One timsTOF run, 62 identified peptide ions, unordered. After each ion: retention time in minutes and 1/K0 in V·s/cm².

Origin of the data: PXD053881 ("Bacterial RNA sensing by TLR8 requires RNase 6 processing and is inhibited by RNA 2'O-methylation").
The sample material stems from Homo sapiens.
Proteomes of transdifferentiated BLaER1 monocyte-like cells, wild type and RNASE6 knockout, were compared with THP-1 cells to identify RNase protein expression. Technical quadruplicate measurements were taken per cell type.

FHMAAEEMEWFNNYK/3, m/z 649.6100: 72.6 min, 1/K0 0.853
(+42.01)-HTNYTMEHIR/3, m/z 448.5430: 19.8 min, 1/K0 0.760
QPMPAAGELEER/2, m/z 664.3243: 32.3 min, 1/K0 0.942
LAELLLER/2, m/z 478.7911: 55.7 min, 1/K0 0.816
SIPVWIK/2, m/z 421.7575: 41.6 min, 1/K0 0.770
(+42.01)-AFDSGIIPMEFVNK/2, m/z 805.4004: 88.3 min, 1/K0 1.043
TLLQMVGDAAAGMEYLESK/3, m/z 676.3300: 92.0 min, 1/K0 0.958
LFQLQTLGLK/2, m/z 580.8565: 74.6 min, 1/K0 0.906
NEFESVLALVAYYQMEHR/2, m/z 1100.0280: 90.9 min, 1/K0 1.365
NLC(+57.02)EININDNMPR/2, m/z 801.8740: 55.4 min, 1/K0 1.042
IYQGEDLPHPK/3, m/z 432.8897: 23.2 min, 1/K0 0.737
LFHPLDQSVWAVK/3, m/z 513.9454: 67.1 min, 1/K0 0.776
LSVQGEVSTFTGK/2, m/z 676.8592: 58.0 min, 1/K0 0.947
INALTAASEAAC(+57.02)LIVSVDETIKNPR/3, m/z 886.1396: 93.6 min, 1/K0 1.098
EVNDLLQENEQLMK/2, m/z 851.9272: 64.9 min, 1/K0 1.068
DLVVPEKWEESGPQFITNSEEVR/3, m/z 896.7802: 77.2 min, 1/K0 0.977
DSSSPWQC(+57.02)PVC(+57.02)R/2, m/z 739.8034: 40.0 min, 1/K0 0.960
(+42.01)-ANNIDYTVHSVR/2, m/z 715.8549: 28.7 min, 1/K0 1.010
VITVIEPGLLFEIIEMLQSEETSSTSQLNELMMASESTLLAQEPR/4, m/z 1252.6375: 95.5 min, 1/K0 1.344
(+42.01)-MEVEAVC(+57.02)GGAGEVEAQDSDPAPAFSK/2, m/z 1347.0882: 76.9 min, 1/K0 1.404
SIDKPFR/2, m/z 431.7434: 11.4 min, 1/K0 0.809
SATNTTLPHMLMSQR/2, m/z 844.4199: 45.5 min, 1/K0 1.089
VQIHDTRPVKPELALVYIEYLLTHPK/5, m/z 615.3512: 88.9 min, 1/K0 0.925
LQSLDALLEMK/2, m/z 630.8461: 78.8 min, 1/K0 0.956
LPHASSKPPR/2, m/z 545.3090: 4.7 min, 1/K0 0.861
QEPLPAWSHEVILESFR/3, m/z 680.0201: 79.0 min, 1/K0 0.891
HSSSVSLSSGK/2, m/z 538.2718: 6.0 min, 1/K0 0.857
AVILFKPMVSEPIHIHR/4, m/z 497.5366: 61.4 min, 1/K0 0.787
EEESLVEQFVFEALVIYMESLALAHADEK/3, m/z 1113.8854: 95.4 min, 1/K0 1.252
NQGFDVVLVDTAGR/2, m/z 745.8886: 66.7 min, 1/K0 0.995
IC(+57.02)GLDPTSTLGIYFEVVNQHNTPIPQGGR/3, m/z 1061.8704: 87.9 min, 1/K0 1.064
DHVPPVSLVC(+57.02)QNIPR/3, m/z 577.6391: 58.3 min, 1/K0 0.830
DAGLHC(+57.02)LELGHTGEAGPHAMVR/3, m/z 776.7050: 42.0 min, 1/K0 1.010
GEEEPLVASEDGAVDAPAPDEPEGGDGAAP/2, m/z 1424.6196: 66.4 min, 1/K0 1.348
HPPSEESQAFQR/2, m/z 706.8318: 9.9 min, 1/K0 0.959
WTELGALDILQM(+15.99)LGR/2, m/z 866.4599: 91.3 min, 1/K0 1.095
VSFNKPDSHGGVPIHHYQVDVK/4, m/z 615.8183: 32.4 min, 1/K0 0.932
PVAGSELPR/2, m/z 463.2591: 16.8 min, 1/K0 0.799
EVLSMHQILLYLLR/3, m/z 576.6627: 91.9 min, 1/K0 0.837
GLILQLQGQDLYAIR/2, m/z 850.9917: 81.8 min, 1/K0 1.070
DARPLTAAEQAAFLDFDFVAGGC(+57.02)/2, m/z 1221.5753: 92.9 min, 1/K0 1.299
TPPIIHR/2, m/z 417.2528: 51.0 min, 1/K0 0.787
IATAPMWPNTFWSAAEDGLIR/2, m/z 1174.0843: 90.6 min, 1/K0 1.281
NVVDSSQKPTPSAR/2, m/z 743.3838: 8.9 min, 1/K0 1.016
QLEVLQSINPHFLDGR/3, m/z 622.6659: 77.3 min, 1/K0 0.894
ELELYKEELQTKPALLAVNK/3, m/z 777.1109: 66.4 min, 1/K0 0.964
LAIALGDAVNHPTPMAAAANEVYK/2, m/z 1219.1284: 70.7 min, 1/K0 1.407
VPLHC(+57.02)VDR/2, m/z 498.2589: 8.7 min, 1/K0 0.823
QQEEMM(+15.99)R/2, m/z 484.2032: 3.0 min, 1/K0 0.799
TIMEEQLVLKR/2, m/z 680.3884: 44.4 min, 1/K0 0.982
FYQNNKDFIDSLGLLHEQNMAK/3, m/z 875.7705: 73.0 min, 1/K0 1.086
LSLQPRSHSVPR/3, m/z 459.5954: 8.0 min, 1/K0 0.762
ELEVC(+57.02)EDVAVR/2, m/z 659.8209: 44.6 min, 1/K0 0.942
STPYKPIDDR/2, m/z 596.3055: 10.9 min, 1/K0 0.929
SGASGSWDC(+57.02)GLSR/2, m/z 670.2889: 30.1 min, 1/K0 0.924
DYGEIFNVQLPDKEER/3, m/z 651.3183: 71.2 min, 1/K0 0.890
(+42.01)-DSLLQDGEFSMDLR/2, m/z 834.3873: 83.5 min, 1/K0 1.057
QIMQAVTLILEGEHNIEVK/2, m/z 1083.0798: 86.0 min, 1/K0 1.367
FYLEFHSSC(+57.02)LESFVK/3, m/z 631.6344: 78.0 min, 1/K0 0.872
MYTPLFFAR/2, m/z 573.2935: 74.8 min, 1/K0 0.892
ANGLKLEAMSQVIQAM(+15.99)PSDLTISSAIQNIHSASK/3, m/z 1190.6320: 82.1 min, 1/K0 1.232
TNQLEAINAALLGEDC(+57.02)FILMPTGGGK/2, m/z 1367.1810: 91.6 min, 1/K0 1.359